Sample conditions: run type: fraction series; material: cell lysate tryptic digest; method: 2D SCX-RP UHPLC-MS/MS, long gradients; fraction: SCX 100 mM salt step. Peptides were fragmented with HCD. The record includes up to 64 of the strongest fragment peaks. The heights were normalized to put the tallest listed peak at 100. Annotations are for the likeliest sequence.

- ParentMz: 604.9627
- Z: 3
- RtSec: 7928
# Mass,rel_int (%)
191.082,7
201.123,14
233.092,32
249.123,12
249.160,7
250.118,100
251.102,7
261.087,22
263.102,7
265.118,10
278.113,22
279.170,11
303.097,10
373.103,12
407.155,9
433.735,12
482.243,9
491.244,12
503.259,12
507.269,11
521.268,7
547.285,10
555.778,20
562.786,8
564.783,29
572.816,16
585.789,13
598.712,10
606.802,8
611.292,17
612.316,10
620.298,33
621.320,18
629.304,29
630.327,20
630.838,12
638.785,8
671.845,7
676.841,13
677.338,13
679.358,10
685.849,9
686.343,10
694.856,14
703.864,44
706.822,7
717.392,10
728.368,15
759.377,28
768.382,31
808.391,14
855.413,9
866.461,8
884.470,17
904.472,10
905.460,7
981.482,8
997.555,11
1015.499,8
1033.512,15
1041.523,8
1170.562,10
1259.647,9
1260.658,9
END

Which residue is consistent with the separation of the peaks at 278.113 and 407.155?
The observed gap, 129.042, agrees with the residue mass of glutamine (Q) with deamidation, 129.043.

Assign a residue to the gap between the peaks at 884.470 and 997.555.
Gap 113.085: leucine or isoleucine (L/I), residue mass 113.084.

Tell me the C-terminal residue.
F, phenylalanine.

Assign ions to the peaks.
* 201.12 = internal-SL
* 250.12 = a2
* 261.09 = b2-NH3
* 263.10 = internal-FD
* 278.11 = b2
* 279.17 = y2
* 407.16 = b3
* 433.74 = y7-H2O^2+
* 503.26 = y4
* 572.82 = y9^2+
* 621.32 = y10-H2O^2+
* 630.33 = y10^2+
* 694.86 = y11-H2O^2+
* 703.86 = y11^2+
* 728.37 = y6
* 759.38 = y12-H2O^2+
* 768.38 = y12^2+
* 866.46 = y7-H2O
* 884.47 = y7
* 997.56 = y8
* 1259.65 = y10
* 1260.66 = y10 iso1

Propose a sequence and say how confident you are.
NYQ[Deamidated]FDFLRPQHSLF (prob. 0.99)